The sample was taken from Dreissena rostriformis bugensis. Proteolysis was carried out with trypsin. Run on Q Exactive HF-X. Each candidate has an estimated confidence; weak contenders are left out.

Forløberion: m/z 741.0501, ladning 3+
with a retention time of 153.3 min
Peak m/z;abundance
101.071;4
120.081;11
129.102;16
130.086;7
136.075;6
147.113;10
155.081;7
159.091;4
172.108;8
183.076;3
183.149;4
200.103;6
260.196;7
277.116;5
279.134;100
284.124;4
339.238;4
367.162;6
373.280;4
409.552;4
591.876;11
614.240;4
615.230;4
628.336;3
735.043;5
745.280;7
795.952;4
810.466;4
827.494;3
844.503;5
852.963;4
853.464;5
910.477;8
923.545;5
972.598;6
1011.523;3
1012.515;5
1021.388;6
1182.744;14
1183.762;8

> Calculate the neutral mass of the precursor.
2220.128 Da = 3 × (m/z − 1.00728).

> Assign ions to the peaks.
{"y1 +K": 147.113, "y2 +L": 260.196, "y3 +L": 373.280, "y8": 972.598, "y10 +PL": 1182.744, "y10^2": 591.876, "y14^2": 852.963, "y15^2 +D": 910.477, "y17^2 +TT": 1011.523, "b2 +QA": 200.103, "y1-H2O": 129.102, "y1-NH3": 130.086, "b2-NH3": 183.076, "b3-NH3": 284.124, "b6-H2O": 614.240, "b6-NH3": 615.230, "b7-H2O": 745.280, "b9-H2O": 1021.388, "a1": 101.071, "a2": 172.108, "p-H2O^3": 735.043, "internal FE": 277.116, "internal PLK": 339.238, "imm F": 120.081, "y14^2 iso1": 853.464}

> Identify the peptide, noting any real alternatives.
QATTDDMFEPLKQTIELLK
Est. probability: 0.99